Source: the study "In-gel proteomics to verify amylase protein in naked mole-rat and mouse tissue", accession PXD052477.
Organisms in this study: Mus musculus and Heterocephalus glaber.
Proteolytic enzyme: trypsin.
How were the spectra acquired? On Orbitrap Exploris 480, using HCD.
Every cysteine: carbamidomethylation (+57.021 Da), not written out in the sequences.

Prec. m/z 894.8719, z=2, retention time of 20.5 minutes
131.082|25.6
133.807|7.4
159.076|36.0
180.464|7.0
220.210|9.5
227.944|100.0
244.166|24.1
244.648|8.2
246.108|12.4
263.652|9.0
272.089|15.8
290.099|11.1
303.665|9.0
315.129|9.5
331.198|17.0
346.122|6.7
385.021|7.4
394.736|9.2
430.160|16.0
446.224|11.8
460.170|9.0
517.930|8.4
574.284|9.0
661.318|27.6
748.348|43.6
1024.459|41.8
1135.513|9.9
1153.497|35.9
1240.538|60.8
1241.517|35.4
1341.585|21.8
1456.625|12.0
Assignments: [(244.17, "y2 +PK"), (331.20, "y3 +S"), (446.22, "y4 +D"), (574.28, "y5 +Q"), (661.32, "y6 +S"), (748.35, "y7 +S"), (1024.46, "y9 +EF"), (1153.50, "y10 +E"), (1240.54, "y11 +S"), (1341.59, "y12 +T"), (1456.63, "y13 +D"), (159.08, "b2 +SA"), (246.11, "b3 +S"), (315.13, "b4-H2O"), (430.16, "b5-H2O"), (131.08, "a2"), (272.09, "SSD-H2O internal"), (290.10, "SSD internal")]
Best match: SASSDTSEEFSSQDSPK - 0.99
Modified residues: none
Chemical formula: C71H109N19O35
Calculated mass: 1787.7333 Da
Explained intensity: 65%
Bond coverage: 13 of 16
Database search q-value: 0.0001
Residues the ladder does not order: S1-A2, E9-F10, P16-K17